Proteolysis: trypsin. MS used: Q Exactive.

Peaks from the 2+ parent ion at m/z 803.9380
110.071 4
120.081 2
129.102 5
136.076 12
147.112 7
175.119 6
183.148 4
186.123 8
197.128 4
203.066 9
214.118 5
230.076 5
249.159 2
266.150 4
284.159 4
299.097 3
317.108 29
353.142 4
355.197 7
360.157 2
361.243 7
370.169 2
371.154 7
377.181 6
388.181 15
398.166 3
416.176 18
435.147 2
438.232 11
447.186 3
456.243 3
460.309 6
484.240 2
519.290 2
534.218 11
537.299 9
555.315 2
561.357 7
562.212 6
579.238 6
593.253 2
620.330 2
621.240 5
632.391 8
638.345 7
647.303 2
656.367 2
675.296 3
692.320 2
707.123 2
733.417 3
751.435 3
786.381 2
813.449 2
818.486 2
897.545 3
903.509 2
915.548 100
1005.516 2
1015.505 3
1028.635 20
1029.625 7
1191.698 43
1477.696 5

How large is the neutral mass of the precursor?
1605.861 Da, where the mass equals 2 times (m/z − 1.00728).

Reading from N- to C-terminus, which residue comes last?
It is lysine (K).

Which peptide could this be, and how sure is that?
1) SDNVYLPSVATVTLK 99%

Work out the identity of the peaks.
m/z 129.10: y1-H2O
m/z 136.08: immonium Y
m/z 147.11: y1
m/z 186.12: internal NV-CO
m/z 203.07: b2
m/z 214.12: internal NV
m/z 230.08: internal DN
m/z 266.15: internal PSV-H2O
m/z 284.16: internal PSV
m/z 299.10: b3-H2O
m/z 317.11: b3
m/z 355.20: internal PSVA
m/z 361.24: y3
m/z 377.18: internal NVY
m/z 388.18: a4
m/z 398.17: b4-H2O
m/z 416.18: b4
m/z 456.24: internal PSVAT
m/z 460.31: y4
m/z 555.32: internal PSVATV
m/z 561.36: y5
m/z 562.21: b5-NH3
m/z 579.24: b5
m/z 632.39: y6
m/z 675.30: b6-NH3
m/z 692.32: b6
m/z 818.49: y8
m/z 897.55: y9-H2O
m/z 915.55: y9
m/z 1028.64: y10
m/z 1191.70: y11

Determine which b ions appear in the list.
b2, b3, b4, b5 and b6.